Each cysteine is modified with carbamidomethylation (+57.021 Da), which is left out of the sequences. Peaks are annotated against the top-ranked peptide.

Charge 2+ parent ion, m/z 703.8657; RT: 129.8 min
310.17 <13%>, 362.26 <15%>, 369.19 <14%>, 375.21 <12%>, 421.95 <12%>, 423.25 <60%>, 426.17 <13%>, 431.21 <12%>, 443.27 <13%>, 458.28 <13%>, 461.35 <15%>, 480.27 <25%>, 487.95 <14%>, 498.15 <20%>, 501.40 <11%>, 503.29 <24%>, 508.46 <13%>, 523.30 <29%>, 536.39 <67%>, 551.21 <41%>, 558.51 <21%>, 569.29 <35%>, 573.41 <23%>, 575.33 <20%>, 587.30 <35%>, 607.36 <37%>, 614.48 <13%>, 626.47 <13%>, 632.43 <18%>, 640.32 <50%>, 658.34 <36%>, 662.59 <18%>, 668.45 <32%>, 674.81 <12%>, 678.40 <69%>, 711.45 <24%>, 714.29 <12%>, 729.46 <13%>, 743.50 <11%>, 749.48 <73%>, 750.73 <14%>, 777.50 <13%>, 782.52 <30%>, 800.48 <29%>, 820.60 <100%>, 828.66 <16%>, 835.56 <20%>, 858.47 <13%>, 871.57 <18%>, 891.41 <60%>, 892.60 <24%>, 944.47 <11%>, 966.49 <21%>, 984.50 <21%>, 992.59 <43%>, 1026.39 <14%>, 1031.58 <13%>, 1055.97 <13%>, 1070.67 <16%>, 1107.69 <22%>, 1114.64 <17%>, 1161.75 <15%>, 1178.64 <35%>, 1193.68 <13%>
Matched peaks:
mz,ion
375.21,y7^2
423.25,y3
536.39,y4
569.29,b6-H2O
587.30,b6
607.36,y5
640.32,b7-H2O
658.34,b7
678.40,y6
711.45,b8-H2O
729.46,b8
749.48,y7
800.48,b9
820.60,y8
871.57,b10
891.41,y9
892.60,y9 13C
966.49,b11-H2O
984.50,b11
992.59,y10
1107.69,y11
1178.64,y12
Peptide: EVADTAAAAALFEK - very strong, 99%
Modifications: none
Elemental formula: C62H99N15O22
Intensity explained: 56%
Cleavages seen: 10 of 13
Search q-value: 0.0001
Measured neutral mass: 1405.717 Da

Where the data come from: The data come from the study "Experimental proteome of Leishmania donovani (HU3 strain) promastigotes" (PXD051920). Taxon: Leishmania donovani. Deep proteome profiling of Leishmania donovani HU3 promastigotes used for proteogenomic re-annotation of the genome, including new protein-coding genes, N-terminal extensions and post-translational modifications. A single cultured sample was digested by different procedures (S-Trap or in-gel, trypsin or chymotrypsin) and analysed by LC-MS/MS; there are no experimental groups. Recorded for this sample: strain: HU3; material: promastigote cells; time: mid-logarithmic growth phase; medium: RPMI with 10% fetal bovine serum and hemin. Digestion of the proteins employed trypsin. Measurements were performed with LTQ Orbitrap Velos as the instrument. Fragment masses are of low resolution, good to about 0.5 m/z.